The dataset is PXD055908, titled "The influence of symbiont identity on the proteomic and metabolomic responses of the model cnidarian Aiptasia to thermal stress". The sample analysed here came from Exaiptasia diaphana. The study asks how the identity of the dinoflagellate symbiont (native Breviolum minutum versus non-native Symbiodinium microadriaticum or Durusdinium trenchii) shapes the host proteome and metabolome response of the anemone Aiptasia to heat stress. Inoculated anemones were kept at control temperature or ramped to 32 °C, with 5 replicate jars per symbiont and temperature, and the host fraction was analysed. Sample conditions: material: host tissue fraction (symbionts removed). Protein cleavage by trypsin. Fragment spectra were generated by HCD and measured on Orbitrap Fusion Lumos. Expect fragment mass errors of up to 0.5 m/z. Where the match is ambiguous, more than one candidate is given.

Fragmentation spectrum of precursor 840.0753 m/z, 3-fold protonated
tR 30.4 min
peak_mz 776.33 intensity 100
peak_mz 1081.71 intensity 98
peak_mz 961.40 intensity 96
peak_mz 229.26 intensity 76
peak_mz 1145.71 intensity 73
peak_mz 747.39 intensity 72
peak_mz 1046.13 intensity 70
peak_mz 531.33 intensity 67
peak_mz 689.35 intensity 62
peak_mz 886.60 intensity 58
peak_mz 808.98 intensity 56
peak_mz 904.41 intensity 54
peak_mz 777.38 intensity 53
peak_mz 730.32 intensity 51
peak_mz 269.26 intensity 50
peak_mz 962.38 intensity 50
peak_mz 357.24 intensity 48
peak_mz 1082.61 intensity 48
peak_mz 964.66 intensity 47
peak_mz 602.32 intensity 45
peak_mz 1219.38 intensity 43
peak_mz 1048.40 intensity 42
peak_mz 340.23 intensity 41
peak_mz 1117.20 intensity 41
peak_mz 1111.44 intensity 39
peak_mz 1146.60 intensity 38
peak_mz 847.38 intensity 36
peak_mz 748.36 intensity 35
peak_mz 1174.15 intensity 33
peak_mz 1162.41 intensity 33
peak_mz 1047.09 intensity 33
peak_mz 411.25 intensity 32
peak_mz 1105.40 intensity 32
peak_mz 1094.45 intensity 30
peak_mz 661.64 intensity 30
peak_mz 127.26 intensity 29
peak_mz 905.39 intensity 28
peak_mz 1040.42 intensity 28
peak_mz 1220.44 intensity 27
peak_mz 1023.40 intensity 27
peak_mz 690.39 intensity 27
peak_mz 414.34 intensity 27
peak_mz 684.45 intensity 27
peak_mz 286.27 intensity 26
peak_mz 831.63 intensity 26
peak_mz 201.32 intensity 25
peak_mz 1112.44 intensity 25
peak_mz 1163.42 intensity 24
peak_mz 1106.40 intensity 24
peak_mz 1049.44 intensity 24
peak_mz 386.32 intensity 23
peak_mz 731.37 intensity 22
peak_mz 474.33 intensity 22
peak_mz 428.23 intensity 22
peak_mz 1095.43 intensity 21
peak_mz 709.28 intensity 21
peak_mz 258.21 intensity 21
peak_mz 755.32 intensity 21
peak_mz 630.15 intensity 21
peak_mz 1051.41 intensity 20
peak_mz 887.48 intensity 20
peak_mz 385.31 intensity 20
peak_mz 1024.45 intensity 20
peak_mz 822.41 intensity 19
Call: [Carbamidomethyl]-NGGAAYRPPVASTGGGSGGASSAGAQQK, 0.35
Assignments: 776.33 (y8); 1081.71 (y24 2+); 961.40 (y11); 229.26 (b2); 1145.71 (y26 2+); 747.39 (b7); 1046.13 (y23 2+); 531.33 (y5); 689.35 (y7); 886.60 (y21 2+); 904.41 (y10); 777.38 (y8 iso1); 962.38 (y11 iso1); 357.24 (b4); 964.66 (y22 2+); 602.32 (y6); 1219.38 (y15); 1048.40 (y12); 1117.20 (y25 2+); 1111.44 (b11); 847.38 (y9); 748.36 (b7 iso1); 1174.15 (y27 2+); 1162.41 (y14); 1105.40 (y13); 905.39 (y10 iso1); 1040.42 (b10); 1220.44 (y15 iso1); 1023.40 (b10-NH3 or b24 2+); 690.39 (y7 iso1); 286.27 (b3); 1112.44 (b11 iso1); 1163.42 (y14 iso1); 1106.40 (y13 iso1); 1049.44 (y12 iso1); 386.32 (y3-NH3); 474.33 (y4); 428.23 (b5); 258.21 (y2-NH3 or a3); 385.31 (y3-H2O)